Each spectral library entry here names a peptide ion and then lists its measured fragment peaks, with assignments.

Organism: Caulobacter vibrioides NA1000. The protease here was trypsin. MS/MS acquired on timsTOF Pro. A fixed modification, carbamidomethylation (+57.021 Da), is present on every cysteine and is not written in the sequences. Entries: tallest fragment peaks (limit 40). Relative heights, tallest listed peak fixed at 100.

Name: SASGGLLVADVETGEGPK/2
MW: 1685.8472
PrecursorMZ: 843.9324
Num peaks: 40
270.1802 16
301.1867 13 y3+
315.1670 8 int SGGL
342.1385 13 b5-H2O+
383.2695 14
427.2247 9
428.2521 9
445.2396 34 a6+
455.2237 35 b6-H2O+
473.2348 62 b6+
487.2509 12 y5+
511.2936 8
519.2546 9
527.3185 10
541.2991 12
550.2955 12
558.3256 24 a7+
568.3048 29 b7-H2O+
586.3153 63 b7+
588.2966 12 y6+
667.3754 19 b8-H2O+
685.3869 32 b8+
717.3397 18 y7+
721.3770 8 y15++
733.3840 15
739.8387 7
816.4081 10 y8+
846.4199 13
931.4310 39 y9+
933.4384 19
1002.4727 100 y10+
1101.5446 72 y11+
1214.6257 31 y12+
1304.6475 11
1510.8313 15
1527.7913 7
1668.8359 20
1668.8794 17
1685.8533 27
1689.9426 18
Est. probability: 0.99

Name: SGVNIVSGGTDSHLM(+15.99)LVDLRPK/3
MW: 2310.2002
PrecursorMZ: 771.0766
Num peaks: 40
268.1664 9
286.1769 7
313.1479 9
327.2045 17 int VNI
358.1712 20 b4+
359.1566 9
385.2430 7
426.2334 16
443.2589 28 a5+
454.2258 17 b5-NH3+
471.2559 49 b5+
513.3522 43 y4+
555.3663 15
570.3167 12 b6+
628.3789 8 y5+
635.3345 7
657.3512 10 b7+
662.8748 8 y11++
663.3795 10 y11++ M+1
727.4468 10 y6+
754.3224 9
765.3983 12 precursor-NH3+++
812.4678 6
827.9316 13 y15++
839.4498 16
912.4674 12 y17-NH3++
987.5679 7 y8+
1525.6890 6
1542.7089 33
1597.8152 13
1723.8917 9 y16-H2O+
1741.8907 98 y16+
1744.9050 11
1755.8936 13
1776.9481 25
1840.9569 100 y17+
1856.9468 21
1927.9928 17
1954.0532 16 y18+
2068.0847 29
Est. probability: 0.99